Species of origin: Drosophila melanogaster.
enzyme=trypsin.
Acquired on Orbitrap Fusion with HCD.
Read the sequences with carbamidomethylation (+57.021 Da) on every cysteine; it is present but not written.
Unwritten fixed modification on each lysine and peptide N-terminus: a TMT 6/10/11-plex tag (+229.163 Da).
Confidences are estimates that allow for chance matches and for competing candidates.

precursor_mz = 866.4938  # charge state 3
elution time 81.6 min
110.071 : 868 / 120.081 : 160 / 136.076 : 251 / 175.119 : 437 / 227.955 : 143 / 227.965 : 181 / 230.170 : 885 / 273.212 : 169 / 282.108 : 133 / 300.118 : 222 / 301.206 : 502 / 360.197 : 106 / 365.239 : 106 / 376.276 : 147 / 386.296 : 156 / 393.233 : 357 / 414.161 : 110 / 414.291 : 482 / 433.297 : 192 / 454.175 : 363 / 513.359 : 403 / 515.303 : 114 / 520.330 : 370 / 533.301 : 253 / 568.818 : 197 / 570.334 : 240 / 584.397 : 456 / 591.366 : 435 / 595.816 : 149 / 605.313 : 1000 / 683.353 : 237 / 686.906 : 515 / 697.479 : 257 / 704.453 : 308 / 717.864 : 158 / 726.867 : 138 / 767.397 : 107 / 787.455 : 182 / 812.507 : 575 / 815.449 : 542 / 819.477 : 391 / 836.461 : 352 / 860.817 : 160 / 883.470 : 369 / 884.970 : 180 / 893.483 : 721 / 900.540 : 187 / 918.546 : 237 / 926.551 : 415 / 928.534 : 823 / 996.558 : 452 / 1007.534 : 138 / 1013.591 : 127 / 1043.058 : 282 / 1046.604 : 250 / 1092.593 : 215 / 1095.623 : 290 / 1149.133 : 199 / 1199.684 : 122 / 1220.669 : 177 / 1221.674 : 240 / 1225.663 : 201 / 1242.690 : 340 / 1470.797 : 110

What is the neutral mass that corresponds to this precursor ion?
It is 2596.460 Da, since (m/z − 1.00728) × 3 gives that value.

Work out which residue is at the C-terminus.
It is arginine (R).

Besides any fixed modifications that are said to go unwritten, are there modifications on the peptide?
None.

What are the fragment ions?
175.119 = y1 +R, 360.197 = y3 +GQ, 570.334 = y5 +PI, 1013.591 = y9, 686.906 = y12²⁺ +IFV, 836.461 = y15²⁺ +PSD, 893.483 = y16²⁺ +N, 1007.534 = y18²⁺ +ID, 1043.058 = y19²⁺ +A, 1092.593 = y20²⁺ +V, 1149.133 = y21²⁺ +I, 301.206 = b1 +A, 414.291 = b2 +I, 513.359 = b3 +V, 584.397 = b4 +A, 697.479 = b5 +I, 812.507 = b6 +D, 926.551 = b7 +N, 1225.663 = b10 +PSD, 883.470 = y8-NH3, 996.558 = y9-NH3, 1095.623 = y10-NH3, 1242.690 = y11-NH3, 1470.797 = y13-NH3, 884.970 = y16-NH3²⁺, 273.212 = a1, 386.296 = a2, 860.817 = precursor-NH3³⁺, 282.108 = int PSD-H2O, 300.118 = int PSD, 414.161 = int DNPS, 120.081 = imm F, 230.170 = whole tag

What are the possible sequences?
AIVAIDNPSDIFVISSRPIGQR (very high)

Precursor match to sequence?
Taking 866.4919 as the calculated m/z, the error equals +2.2 ppm.